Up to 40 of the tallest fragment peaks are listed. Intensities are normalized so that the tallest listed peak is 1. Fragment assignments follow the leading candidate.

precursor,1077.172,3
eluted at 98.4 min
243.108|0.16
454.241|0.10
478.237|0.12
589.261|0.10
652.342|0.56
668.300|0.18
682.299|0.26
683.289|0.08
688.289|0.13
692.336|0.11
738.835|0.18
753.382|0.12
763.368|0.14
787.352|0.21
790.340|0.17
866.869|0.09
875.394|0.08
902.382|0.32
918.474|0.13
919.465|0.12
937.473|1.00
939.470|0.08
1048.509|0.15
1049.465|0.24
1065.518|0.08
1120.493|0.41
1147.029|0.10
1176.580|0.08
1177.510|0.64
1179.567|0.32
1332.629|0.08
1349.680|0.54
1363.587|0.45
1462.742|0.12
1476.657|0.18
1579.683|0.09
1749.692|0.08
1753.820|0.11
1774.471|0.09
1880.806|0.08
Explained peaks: y5 = 454.241, y7 +PT = 652.342, y8 +T = 753.382, y10 +PS = 937.473, y11 +Q = 1065.518, y12 +N = 1179.567, y14 +GL = 1349.680, y15 +I = 1462.742, y18 +CST = 1753.820, b6 = 688.289, b7 +V = 787.352, b8 +D = 902.382, b9 +F = 1049.465, b10 +A = 1120.493, b11 +G = 1177.510, b11++ = 589.261, b12 +W = 1363.587, b12++ = 682.299, b13 +L = 1476.657, b13++ = 738.835, b14 +C = 1579.683, b14++ = 790.340, b21++ = 1147.029, y10-H2O = 919.465, y11-NH3 = 1048.509, y14-NH3 = 1332.629, b16-H2O++ = 875.394, int(NQ) = 243.108, int(PTHAA) = 478.237
Best candidate: RSDAEEVDFAGWLCSTIGLNQPSTPTHAAGV - 90%
Theoretical neutral mass: 3228.5146 Da | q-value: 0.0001 | Protein match: Dual specificity mitogen-activated protein kinase kinase 1 (MAP2K1, Q02750) | Organism: Homo sapiens | Residues the ladder does not order: R1-E6, S15-T16, G18-L19, P22-S23, P25-T26, H27-V31

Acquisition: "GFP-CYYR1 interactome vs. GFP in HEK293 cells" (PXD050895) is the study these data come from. The sample comes from Homo sapiens. The sample: strain: HEK293; material: cell lysate; extract: GFP-Trap affinity pull-down. Proteins were digested with trypsin. MS/MS on Q Exactive HF-X, fragmentation by HCD.